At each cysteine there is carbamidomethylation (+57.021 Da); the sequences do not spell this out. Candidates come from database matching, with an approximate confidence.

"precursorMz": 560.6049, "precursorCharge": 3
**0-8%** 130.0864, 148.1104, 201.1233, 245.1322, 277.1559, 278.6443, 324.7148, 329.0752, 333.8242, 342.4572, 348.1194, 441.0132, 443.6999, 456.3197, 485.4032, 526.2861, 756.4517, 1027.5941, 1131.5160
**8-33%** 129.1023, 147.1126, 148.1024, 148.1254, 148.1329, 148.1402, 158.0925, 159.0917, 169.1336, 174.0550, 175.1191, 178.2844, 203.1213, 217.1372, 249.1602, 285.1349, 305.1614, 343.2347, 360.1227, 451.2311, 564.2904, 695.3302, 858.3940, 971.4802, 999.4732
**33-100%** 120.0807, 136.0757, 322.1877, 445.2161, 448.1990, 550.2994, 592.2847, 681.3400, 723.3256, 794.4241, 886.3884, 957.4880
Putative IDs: {"RSSNFMYLMVEFR": "99%"}
Mods: none
Calculated monoisotopic mass: 1678.7960 Da
Mass error: -1.8 ppm
Bond coverage: 9 of 12
Species: Homo sapiens
Residues the ladder does not order: R1-N4
Labelled peaks:
| m/z | ion |
|---|---|
| 175.1191 | y1 |
| 322.1877 | y2 |
| 451.2311 | y3 |
| 550.2994 | y4 |
| 681.3400 | y5 |
| 794.4241 | y6 |
| 957.4880 | y7 |
| 445.2161 | b4 |
| 592.2847 | b5 |
| 723.3256 | b6 |
| 886.3884 | b7 |
| 443.6999 | b7++ |
| 999.4732 | b8 |
| 158.0925 | y1-NH3 |
| 305.1614 | y2-NH3 |
| 564.2904 | a5 |
| 695.3302 | a6 |
| 858.3940 | a7 |
| 971.4802 | a8 |
| 217.1372 | internal-LM-CO |
| 245.1322 | internal-LM |
| 249.1602 | internal-YL-CO |
| 277.1559 | internal-YL |
| 120.0807 | imm F |
| 136.0757 | imm Y |

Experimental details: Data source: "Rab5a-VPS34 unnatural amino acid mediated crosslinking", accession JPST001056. The sample was prepared from Homo sapiens. Sample conditions: material: SDS-PAGE gel band of crosslinked product (~126 kDa); treatment: crosslinking with Rab5a(Q79L)-GTP carrying BrCO6K at position 84; crosslinking partner: VPS34 alone. Proteolysis was carried out with trypsin. The instrument used was Orbitrap Fusion Lumos.